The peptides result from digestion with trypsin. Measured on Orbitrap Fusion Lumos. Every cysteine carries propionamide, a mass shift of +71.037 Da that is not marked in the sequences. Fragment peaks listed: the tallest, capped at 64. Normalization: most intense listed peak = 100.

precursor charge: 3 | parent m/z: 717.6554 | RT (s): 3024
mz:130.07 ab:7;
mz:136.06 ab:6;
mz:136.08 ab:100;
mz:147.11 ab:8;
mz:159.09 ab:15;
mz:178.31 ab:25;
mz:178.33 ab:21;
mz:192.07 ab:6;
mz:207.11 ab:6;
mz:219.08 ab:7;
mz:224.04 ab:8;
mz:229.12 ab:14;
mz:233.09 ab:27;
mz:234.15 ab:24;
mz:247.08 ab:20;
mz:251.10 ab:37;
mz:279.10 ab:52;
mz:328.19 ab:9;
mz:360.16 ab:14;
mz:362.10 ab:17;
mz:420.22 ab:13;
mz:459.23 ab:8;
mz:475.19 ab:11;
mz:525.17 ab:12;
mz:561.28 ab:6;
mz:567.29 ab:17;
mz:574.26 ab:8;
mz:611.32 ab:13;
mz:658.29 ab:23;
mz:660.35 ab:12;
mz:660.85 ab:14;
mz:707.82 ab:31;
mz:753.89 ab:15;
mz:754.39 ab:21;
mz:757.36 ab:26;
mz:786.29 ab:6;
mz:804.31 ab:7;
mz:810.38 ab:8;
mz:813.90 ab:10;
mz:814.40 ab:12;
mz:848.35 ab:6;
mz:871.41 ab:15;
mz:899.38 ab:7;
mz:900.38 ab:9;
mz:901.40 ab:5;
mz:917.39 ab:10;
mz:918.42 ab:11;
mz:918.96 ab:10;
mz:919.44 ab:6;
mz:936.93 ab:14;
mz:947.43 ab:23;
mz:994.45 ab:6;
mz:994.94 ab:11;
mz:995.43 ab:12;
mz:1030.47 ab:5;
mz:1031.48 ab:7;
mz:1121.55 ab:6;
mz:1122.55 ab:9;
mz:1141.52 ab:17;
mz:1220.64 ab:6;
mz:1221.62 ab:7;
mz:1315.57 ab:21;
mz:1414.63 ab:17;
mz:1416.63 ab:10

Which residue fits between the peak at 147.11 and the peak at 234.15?
The gap is 87.04, which matches serine (S), residue mass 87.03.

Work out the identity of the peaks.
  136.08 imm(Y)
  147.11 y1
  159.09 imm(W)
  219.08 DM-CO internal
  229.12 DL internal
  234.15 y2
  247.08 DM internal
  251.10 a2
  279.10 b2
  328.19 DLV internal
  360.16 MDL internal
  362.10 DMD internal
  420.22 y3
  459.23 MDLV internal
  475.19 DMDL internal
  525.17 b4
  567.29 y4
  658.29 y10++
  707.82 y11++
  757.36 y12++
  810.38 y6
  813.90 y13++
  814.40 y13++ iso1
  871.41 y14++
  936.93 y15++
  947.43 y7
  994.45 y16++
  1141.52 y9
  1315.57 y10
  1414.63 y11

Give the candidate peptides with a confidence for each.
YDMDLVVCGHHQDFWSK
Certainty: 0.99

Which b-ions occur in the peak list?
b2 and b4.